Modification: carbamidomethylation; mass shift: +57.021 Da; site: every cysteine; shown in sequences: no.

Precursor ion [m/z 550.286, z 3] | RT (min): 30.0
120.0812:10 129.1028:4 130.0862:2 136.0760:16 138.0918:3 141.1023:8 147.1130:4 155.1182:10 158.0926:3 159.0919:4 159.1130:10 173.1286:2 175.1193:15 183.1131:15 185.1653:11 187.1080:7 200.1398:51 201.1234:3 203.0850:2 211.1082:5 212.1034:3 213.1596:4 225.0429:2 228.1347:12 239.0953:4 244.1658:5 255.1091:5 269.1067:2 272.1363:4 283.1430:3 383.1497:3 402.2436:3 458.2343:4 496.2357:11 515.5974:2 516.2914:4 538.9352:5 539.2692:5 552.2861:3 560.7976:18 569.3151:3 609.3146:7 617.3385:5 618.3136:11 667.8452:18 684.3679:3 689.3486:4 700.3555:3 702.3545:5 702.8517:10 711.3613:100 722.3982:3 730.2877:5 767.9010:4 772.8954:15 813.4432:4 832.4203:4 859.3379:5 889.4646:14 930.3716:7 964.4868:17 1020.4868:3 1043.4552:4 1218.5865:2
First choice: NLSVDRPSYTNLNR
Assignment confidence: 0.99
Alternatives: none
Modifications: none | Chemical formula: C69H113N23O24 | Intensity explained: 64%
Peak identities:
ion	m/z
y12(2+)	711.3613
a2	200.1398
y11(2+)	667.8452
y9(2+)	560.7976
y8	964.4868
imm(Y)	136.0760
internal-LS-H2O	183.1131
y1	175.1193
b2	228.1347
y10(2+)	618.3136
internal-SV-CO	159.1130
y12-NH3(2+)	702.8517
internal-SV	187.1080
y12-H2O(2+)	702.3545
y5	617.3385
b2-NH3	211.1082
y13(2+)	767.9010
y4	516.2914
internal-SVDR	458.2343
y2-NH3	272.1363
y9-NH3(2+)	552.2861
internal-LS	201.1234
y3	402.2436
y1-NH3	158.0926
internal-LS-CO	173.1286
y10-NH3	1218.5865

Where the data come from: Protein digestion was performed with trypsin. Fragmentation type: HCD.